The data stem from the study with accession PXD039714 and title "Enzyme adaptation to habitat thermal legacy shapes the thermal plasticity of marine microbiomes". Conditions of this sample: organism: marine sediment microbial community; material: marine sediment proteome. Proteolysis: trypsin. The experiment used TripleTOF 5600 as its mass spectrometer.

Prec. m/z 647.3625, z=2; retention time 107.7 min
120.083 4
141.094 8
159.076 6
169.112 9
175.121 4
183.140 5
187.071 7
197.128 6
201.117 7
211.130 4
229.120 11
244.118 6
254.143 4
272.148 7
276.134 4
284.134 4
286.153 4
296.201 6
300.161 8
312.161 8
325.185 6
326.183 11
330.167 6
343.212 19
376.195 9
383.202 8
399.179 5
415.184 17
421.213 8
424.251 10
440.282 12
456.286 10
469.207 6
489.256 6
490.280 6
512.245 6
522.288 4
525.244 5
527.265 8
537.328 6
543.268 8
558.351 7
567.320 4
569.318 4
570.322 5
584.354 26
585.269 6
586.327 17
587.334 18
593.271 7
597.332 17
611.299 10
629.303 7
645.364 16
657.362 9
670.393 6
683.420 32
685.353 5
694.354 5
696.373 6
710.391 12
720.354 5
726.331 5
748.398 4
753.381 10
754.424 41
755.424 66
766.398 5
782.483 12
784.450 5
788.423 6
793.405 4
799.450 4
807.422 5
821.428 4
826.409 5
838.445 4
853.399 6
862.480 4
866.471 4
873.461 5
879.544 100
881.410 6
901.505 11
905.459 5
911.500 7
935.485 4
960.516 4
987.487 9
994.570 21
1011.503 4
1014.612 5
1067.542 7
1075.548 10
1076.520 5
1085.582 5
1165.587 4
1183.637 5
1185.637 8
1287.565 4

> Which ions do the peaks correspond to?
159.076: a2
175.121: y1
187.071: b2
296.201: int. PVV
326.183: y3-NH3
343.212: y3
415.184: b4
440.282: y8^2
456.286: y4
512.245: b5
567.320: y5-NH3
584.354: y5
611.299: b6
683.420: y6
782.483: y7
838.445: b8
879.544: y8
994.570: y9

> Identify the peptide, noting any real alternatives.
{"ADLDPVVQIPAR": "99%"}

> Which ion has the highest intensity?
You are looking at y8 at m/z 879.544, which corresponds to the last 8 residues (PVVQIPAR), charge 1+.

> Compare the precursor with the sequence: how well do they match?
Compared with the calculated m/z (647.3617), the error amounts to +1.2 ppm.

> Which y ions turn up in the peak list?
y1, y3, y4, y5, y6, y7, y8 and y9.

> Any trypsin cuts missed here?
Zero.